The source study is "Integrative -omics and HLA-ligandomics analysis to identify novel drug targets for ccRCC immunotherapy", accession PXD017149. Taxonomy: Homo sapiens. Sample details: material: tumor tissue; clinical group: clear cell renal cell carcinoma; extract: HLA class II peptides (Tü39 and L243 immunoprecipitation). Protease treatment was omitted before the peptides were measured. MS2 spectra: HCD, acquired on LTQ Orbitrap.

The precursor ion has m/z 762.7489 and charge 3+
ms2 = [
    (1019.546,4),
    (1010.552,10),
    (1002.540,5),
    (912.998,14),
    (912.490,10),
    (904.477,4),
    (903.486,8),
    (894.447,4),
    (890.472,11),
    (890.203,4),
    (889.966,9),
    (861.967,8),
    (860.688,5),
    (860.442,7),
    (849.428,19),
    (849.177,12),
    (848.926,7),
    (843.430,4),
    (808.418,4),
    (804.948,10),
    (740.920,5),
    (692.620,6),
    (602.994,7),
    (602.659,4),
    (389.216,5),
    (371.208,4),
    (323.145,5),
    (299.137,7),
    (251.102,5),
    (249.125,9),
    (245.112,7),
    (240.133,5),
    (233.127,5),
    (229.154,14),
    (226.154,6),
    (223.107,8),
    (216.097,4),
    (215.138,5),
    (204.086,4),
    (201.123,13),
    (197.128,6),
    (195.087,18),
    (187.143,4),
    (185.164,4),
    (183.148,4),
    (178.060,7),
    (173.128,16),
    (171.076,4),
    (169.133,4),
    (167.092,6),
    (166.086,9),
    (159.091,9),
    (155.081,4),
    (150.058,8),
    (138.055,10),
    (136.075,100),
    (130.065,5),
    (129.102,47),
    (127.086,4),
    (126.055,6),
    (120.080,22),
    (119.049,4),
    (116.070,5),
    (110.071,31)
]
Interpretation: KPYPVRAKITYYQNTLTVM (prob. 0.90)
Formula: C106H168N26O28S
Theoretical neutral mass: 2285.2242 Da
Share of listed intensity explained: 32%
Cleavages seen: 8 of 18
Protein's organism: Homo sapiens
Measured neutral mass: 2285.225 Da
Assignments: 136.075 = immonium Y; 150.058 = y1; 226.154 = b2; 249.125 = y2; 371.208 = b3-H2O; 389.216 = b3; 740.920 = b12++; 804.948 = b13++; 861.967 = b14++; 903.486 = b15-H2O++; 912.490 = b15++; 912.998 = b15++ isotope; 1010.552 = b17-H2O++; 1019.546 = b17++